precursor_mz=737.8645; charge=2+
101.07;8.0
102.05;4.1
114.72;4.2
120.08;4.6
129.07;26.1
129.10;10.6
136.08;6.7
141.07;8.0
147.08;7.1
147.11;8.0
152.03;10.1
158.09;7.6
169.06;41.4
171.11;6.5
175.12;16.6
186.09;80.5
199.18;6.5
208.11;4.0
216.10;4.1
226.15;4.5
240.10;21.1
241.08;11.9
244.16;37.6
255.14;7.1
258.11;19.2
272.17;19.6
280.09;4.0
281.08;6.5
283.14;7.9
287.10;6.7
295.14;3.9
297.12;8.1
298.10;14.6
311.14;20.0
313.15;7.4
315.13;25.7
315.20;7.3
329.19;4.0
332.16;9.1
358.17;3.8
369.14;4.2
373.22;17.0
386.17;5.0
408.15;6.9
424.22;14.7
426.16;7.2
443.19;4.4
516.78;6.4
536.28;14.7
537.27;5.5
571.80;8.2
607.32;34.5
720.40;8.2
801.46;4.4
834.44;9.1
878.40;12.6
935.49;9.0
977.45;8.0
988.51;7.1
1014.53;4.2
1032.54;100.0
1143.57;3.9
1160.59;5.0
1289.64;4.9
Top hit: GQEQPTNIAYTPR
Match probability: 99%
Competing matches: none
Theoretical neutral mass: 1473.7212 Da; Mass error: -4.6 ppm; Intensity explained: 66%; Bonds covered: 11 of 12; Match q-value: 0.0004
Ion assignments: y1 175.12, y2 272.17, y3 373.22, y4 536.28, y5 607.32, y6 720.40, y7 834.44, y8 935.49, y9 1032.54, y9++ 516.78, y10 1160.59, y11 1289.64, b2 186.09, b3 315.13, b4 443.19, y2-NH3 255.14, y9-H2O 1014.53, y10-NH3 1143.57, y10-H2O++ 571.80, b2-NH3 169.06, b3-H2O 297.12, b3-NH3 298.10, b4-NH3 426.16, a2 158.09, internal-TN 216.10, internal-QE-H2O 240.10, internal-QE 258.11, internal-PTN-H2O 295.14, internal-PTN 313.15, internal-QEQ 386.17, imm. Q 101.07, imm. E 102.05, imm. Y 136.08

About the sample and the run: Protease: trypsin. Run on Q Exactive, fragmented with HCD.